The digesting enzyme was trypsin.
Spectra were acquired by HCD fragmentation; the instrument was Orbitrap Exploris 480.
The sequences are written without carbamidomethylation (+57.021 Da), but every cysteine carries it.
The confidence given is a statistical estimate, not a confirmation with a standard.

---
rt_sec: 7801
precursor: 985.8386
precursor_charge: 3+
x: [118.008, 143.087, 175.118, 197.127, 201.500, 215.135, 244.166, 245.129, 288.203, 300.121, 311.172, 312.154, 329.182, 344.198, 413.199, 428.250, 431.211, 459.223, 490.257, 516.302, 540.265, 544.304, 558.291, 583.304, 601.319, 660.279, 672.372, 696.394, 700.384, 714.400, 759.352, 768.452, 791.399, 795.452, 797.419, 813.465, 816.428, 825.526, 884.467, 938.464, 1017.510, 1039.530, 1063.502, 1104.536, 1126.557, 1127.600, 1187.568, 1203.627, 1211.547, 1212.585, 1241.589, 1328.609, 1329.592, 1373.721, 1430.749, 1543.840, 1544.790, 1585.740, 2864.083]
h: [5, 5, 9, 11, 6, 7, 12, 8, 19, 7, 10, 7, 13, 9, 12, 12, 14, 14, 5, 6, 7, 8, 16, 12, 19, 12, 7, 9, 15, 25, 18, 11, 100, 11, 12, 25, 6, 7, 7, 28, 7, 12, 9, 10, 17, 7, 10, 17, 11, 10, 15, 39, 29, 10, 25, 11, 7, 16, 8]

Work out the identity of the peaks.
175.118: y1 +R | 288.203: y2 +I | 490.257: y4 +SD | 791.399: y7 +PGF | 938.464: y8 +F | 1039.530: y9 +T | 1126.557: y10 +S | 1241.589: y11 +D | 1328.609: y12 +S | 1585.740: y15 +GTV | 215.135: b2 +IT | 431.211: b4 +DT | 544.304: b5 +I | 601.319: b6 +G | 714.400: b7 +I | 813.465: b8 +V | 1063.502: y20-NH3 2+ | 197.127: b2-H2O | 312.154: b3-H2O | 413.199: b4-H2O | 583.304: b6-H2O | 696.394: b7-H2O | 795.452: b8-H2O | 516.302: a5 | 245.129: int(PF) | 459.223: int(PFVD) | 558.291: int(PFVDV)

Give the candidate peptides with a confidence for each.
ITDTIGIVPFVDVGTVSDSTFPGFSDIR - 95%